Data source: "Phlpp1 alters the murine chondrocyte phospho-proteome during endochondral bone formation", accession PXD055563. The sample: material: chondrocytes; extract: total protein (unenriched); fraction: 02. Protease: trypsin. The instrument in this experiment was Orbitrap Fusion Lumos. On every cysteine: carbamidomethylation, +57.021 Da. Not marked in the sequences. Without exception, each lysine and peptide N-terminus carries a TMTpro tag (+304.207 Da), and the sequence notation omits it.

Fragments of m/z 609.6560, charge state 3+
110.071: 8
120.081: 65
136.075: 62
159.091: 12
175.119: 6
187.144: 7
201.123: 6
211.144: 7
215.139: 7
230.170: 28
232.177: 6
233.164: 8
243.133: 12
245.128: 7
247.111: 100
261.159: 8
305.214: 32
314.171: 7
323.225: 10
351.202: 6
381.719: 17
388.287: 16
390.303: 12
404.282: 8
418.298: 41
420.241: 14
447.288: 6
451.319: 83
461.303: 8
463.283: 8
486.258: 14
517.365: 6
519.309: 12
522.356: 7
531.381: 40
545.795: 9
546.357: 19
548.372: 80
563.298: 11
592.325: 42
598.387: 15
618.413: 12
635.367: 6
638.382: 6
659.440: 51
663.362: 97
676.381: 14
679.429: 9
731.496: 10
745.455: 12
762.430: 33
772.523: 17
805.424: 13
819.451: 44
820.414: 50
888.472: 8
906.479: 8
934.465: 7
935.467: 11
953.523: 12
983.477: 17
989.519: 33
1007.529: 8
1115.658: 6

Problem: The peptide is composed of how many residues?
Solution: The peptide has 15 residues.

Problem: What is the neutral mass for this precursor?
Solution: First m/z − 1.00728, then × 3: 1825.946 Da.

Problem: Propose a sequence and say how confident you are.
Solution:
* GTEAVGSTFLEAIPM [secure, 99%]

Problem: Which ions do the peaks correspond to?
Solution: 120.081 Imm-F; 247.111 y2; 305.214 cleaved tag; 314.171 int LEA; 463.283 b2; 592.325 b3; 635.367 a4; 663.362 b4; 762.430 b5; 819.451 b6; 888.472 b7-H2O; 906.479 b7; 989.519 b8-H2O; 1007.529 b8

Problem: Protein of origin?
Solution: Alpha-1-antiproteinase (SERPINA1, P34955, Bos taurus), residues 366 to 380.